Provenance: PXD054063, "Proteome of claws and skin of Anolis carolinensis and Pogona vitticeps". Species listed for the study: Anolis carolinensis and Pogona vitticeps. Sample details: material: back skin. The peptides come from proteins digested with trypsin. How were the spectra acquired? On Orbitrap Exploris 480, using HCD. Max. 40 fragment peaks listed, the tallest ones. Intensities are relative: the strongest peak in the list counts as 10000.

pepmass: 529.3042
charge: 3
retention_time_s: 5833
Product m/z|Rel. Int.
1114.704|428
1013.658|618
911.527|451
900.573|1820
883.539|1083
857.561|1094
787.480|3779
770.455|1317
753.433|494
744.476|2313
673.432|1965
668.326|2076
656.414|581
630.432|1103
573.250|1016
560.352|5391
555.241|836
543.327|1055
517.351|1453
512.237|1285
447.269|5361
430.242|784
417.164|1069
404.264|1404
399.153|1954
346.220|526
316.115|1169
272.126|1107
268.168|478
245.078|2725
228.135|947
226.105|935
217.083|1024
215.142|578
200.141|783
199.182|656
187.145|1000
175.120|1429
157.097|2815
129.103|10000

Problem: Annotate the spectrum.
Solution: 175.120 [y1 +R], 346.220 [y2 +K(+43.01)], 447.269 [y3 +T], 560.352 [y4 +L], 673.432 [y5 +L], 787.480 [y6 +N], 900.573 [y7 +I], 1013.658 [y8 +I], 1114.704 [y9 +T], 157.097 [b2 +GV], 272.126 [b3 +D], 573.250 [b6 +EAT], 430.242 [y3-NH3], 543.327 [y4-NH3], 656.414 [y5-NH3], 770.455 [y6-NH3], 883.539 [y7-NH3], 555.241 [b6-H2O], 668.326 [b7-H2O], 129.103 [a2], 187.145 [int(TI-CO)], 200.141 [int(IN-CO)], 215.142 [int(TI)], 217.083 [int(DE-CO)], 228.135 [int(IN)], 245.078 [int(DE)], 316.115 [int(DEA)], 417.164 [int(DEAT)]

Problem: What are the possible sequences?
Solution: GVDEATIINLLTK(+43.01)R
Certainty: highly likely
Alternative assignments: none

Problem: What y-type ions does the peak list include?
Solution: y1, y2, y3, y4, y5, y6, y7, y8 and y9.

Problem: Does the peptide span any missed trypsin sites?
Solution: Missed sites: 0.

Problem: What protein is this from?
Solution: Annexin (ANXA1, A0ABM5FSE0, Pogona vitticeps), residues 54 to 67.

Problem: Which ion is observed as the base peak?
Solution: The signal at m/z 129.103 is annotated a2: the first 2 residues (GV), charge 1+, minus CO.